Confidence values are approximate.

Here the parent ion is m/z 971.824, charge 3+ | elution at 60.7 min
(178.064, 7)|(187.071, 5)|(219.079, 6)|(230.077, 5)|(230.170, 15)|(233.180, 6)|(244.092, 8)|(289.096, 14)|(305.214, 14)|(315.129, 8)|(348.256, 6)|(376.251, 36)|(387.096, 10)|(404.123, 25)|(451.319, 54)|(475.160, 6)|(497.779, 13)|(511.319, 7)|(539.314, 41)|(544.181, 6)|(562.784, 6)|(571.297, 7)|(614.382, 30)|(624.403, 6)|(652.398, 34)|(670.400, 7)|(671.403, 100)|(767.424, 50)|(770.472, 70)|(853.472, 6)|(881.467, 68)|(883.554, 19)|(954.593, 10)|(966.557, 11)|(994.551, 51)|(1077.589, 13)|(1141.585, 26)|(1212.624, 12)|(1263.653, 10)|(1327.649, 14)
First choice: (+304.21)-AYIDNLM(+15.99)ADGTC(+57.02)QDAAIVGYK(+304.21) [very strong]
Mods: a TMTpro tag on the N-terminus, oxidation on M7, carbamidomethylation on C12 and a TMTpro tag on K21; Formula: C114[13C]14H203N27[15N]4O41S2; Calculated mass: 2912.4545 Da; Intensity explained: 91%; Bond coverage: 15 of 20; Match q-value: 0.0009; Source protein: Profilin-1 (PFN1, P07737); Species: Homo sapiens; Observed mass: 2912.450 Da; Residues whose order the peaks leave open: G10-A15
Fragment assignments:
(178.064, 7) unknown|(187.071, 5) int AD|(219.079, 6) int M(+15.99)A|(230.077, 5) int DN|(230.170, 15) unknown|(233.180, 6) unknown|(244.092, 8) int QD|(289.096, 14) int C(+57.02)Q|(305.214, 14) cleaved tag|(315.129, 8) int QDA|(348.256, 6) a1|(376.251, 36) b1|(387.096, 10) unknown|(404.123, 25) int C(+57.02)QD|(451.319, 54) y1|(475.160, 6) int C(+57.02)QDA|(497.779, 13) unknown|(511.319, 7) a2|(539.314, 41) b2|(544.181, 6) unknown|(562.784, 6) unknown|(571.297, 7) unknown|(614.382, 30) y2|(624.403, 6) a3|(652.398, 34) b3|(670.400, 7) unknown|(671.403, 100) y3|(767.424, 50) b4|(770.472, 70) y4|(853.472, 6) a5|(881.467, 68) b5|(883.554, 19) y5|(954.593, 10) y6|(966.557, 11) a6|(994.551, 51) b6|(1077.589, 13) b7-CH4SO|(1141.585, 26) b7|(1212.624, 12) b8|(1263.653, 10) b9-CH4SO|(1327.649, 14) b9

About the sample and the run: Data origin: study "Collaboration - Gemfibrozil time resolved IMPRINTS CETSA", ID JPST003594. The sample comes from Homo sapiens. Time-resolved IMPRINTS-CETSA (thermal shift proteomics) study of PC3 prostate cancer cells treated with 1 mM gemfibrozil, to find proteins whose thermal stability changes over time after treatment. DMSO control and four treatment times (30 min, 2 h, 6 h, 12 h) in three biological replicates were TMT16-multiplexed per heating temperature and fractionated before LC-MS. PC3 cells treated with gemfibrozil or DMSO, heat-challenged at several temperatures, soluble proteins digested, TMT16 labelled and pooled per temperature, fractionated offline, analysed on a Q Exactive. Sample details: strain: PC3; fraction: 8. Cleavage enzyme: trypsin. Spectra were recorded on Q Exactive using HCD fragmentation.